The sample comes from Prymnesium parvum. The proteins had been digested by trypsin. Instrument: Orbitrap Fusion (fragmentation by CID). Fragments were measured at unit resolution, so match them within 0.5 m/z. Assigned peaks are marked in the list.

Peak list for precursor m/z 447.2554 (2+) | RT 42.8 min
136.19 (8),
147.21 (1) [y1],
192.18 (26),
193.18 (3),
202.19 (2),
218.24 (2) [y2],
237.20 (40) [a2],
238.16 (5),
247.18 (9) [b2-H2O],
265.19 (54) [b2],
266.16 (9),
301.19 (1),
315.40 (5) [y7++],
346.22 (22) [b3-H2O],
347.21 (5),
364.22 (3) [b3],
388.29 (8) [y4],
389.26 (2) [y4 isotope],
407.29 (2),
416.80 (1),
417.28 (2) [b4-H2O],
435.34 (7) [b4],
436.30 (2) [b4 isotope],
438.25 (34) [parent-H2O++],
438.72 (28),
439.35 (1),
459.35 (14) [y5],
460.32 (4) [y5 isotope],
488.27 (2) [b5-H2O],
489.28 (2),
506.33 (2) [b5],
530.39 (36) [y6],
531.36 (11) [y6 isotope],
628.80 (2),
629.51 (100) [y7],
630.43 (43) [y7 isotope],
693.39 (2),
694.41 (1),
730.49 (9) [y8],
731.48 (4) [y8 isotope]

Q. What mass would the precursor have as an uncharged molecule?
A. The m/z less the proton mass (1.00728), all multiplied by 2, is 892.496 Da.

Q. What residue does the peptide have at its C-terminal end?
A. K (lysine).

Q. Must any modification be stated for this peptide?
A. None to report.

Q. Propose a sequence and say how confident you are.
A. {"YTVAAGLAK": "99%"}